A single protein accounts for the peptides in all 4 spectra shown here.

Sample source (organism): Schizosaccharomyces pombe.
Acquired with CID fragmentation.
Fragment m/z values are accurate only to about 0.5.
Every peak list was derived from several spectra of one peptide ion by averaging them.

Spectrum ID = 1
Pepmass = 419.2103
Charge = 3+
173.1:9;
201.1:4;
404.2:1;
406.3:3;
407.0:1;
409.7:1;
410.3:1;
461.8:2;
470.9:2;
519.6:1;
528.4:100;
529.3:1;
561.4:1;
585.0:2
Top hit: SLDELHEAVDK (0.99)
Labelled peaks: {"528.4": "y9++", "173.1": "a2", "201.1": "b2", "406.3": "y7++", "585.0": "y10++"}

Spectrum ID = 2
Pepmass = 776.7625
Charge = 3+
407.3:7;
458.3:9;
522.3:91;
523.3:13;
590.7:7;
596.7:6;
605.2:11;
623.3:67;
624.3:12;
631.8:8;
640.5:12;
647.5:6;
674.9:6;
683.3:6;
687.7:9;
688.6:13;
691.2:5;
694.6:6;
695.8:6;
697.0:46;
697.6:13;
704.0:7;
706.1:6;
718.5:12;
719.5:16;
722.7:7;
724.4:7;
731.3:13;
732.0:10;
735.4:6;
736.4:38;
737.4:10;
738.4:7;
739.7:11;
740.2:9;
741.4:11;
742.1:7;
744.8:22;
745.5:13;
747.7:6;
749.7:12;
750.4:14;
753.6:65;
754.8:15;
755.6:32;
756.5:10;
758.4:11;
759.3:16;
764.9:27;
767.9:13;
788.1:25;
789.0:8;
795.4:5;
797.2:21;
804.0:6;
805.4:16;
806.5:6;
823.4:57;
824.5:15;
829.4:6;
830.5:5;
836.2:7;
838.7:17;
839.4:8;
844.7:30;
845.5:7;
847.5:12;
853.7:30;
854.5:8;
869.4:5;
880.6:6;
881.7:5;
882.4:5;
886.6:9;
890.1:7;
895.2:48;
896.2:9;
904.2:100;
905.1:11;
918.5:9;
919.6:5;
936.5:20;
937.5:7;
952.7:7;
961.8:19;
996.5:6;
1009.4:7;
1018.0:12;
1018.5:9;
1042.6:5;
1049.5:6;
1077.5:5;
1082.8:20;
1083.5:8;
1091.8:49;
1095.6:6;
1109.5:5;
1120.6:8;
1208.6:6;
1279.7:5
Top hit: LPVVDKDDNLVALLSLTDLM[+15.9949]K (0.99)
Labelled peaks: {"904.2": "b17++", "522.3": "y4", "623.3": "y5", "753.6": "b14++", "823.4": "y7", "1091.8": "b20++", "895.2": "b17-H2O++", "697.0": "b13++", "736.4": "y6", "844.7": "b16-H2O++", "853.7": "b16++", "788.1": "b15-H2O++", "797.2": "b15++", "1082.8": "b20-H2O++", "936.5": "y8", "961.8": "b18++", "805.4": "y7-H2O", "824.5": "y7 13C", "750.4": "b7-NH3", "523.3": "y4 13C", "624.3": "y5 13C", "640.5": "b12++", "1018.0": "b19++", "605.2": "b11++ or y5-H2O", "737.4": "y6 13C", "918.5": "y8-H2O", "1120.6": "y10", "407.3": "y3", "937.5": "y8 13C", "1049.5": "y9", "1208.6": "b11", "996.5": "b9", "806.5": "y7-H2O 13C", "1279.7": "b12", "882.4": "b8", "919.6": "y8-H2O 13C", "1109.5": "b10"}

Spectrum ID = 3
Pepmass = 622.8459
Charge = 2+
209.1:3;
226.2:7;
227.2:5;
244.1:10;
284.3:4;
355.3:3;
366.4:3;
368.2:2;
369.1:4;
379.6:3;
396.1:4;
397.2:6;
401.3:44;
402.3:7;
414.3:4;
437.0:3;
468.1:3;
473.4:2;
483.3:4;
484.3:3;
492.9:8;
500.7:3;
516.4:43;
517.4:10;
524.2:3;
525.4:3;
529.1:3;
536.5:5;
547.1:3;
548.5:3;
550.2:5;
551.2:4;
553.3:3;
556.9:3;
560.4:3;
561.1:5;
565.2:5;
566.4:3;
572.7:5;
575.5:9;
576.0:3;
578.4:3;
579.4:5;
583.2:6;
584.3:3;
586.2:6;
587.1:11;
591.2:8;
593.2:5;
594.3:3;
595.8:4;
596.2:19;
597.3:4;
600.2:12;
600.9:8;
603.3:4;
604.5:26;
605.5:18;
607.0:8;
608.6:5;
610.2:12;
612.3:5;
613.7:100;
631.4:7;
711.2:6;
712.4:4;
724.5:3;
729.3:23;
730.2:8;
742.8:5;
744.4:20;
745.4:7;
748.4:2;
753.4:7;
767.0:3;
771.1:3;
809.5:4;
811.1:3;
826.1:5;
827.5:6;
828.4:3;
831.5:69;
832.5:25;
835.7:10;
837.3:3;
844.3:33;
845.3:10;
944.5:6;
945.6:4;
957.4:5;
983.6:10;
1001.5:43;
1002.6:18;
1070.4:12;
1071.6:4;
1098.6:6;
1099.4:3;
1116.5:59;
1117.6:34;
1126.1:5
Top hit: KDGLSIDDLIR (0.99)
Labelled peaks: {"613.7": "parent-H2O++", "831.5": "y7", "1116.5": "y10", "401.3": "y3", "1001.5": "y9", "516.4": "y4", "1117.6": "y10 13C", "844.3": "b8", "832.5": "y7 13C", "729.3": "b7", "744.4": "y6", "596.2": "b6-H2O", "1002.6": "y9 13C", "1070.4": "b10", "983.6": "y9-H2O", "244.1": "b2", "517.4": "y4 13C", "845.3": "b8 13C", "730.2": "b7 13C", "745.4": "y6 13C", "402.3": "y3 13C", "226.2": "b2-H2O", "631.4": "y5", "1098.6": "y10-H2O", "944.5": "y8", "397.2": "b4-NH3", "957.4": "b9", "396.1": "b4-H2O", "414.3": "b4", "945.6": "y8 13C", "1071.6": "b10 13C", "483.3": "b5-H2O", "1099.4": "y10-H2O 13C"}

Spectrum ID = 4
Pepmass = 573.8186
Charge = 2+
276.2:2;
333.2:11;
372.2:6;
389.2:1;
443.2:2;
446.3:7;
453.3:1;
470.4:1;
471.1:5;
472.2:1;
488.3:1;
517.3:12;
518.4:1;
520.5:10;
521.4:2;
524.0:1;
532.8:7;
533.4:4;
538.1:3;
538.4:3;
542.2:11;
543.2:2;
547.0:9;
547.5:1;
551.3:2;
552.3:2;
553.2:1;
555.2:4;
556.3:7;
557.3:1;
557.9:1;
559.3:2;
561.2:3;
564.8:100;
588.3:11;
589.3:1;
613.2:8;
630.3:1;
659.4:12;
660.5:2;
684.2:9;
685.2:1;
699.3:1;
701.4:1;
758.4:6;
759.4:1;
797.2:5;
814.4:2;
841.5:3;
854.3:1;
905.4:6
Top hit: QLM[+15.9949]VAAAIGTR (0.99)
Labelled peaks: {"564.8": "parent-H2O++", "517.3": "y5", "659.4": "y7", "542.2": "b5-NH3", "588.3": "y6", "333.2": "y3", "684.2": "b7-NH3", "613.2": "b6-NH3", "446.3": "y4", "758.4": "y8", "905.4": "y9", "372.2": "b3-NH3", "471.1": "b4-NH3", "814.4": "b8", "543.2": "b5-NH3 13C", "660.5": "y7 13C", "759.4": "y8 13C", "685.2": "b7-NH3 13C", "472.2": "b4-NH3 13C", "589.3": "y6 13C", "518.4": "y5 13C"}

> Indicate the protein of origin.
Inosine-5'-monophosphate dehydrogenase (gua1, O14344).

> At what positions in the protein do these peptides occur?
KDGLSIDDLIR (20-30), LPVVDKDDNLVALLSLTDLMK (214-234), QLMVAAAIGTR (249-259), SLDELHEAVDK (485-495).

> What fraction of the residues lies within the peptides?
Coverage by residue: 54 of 524 (10%).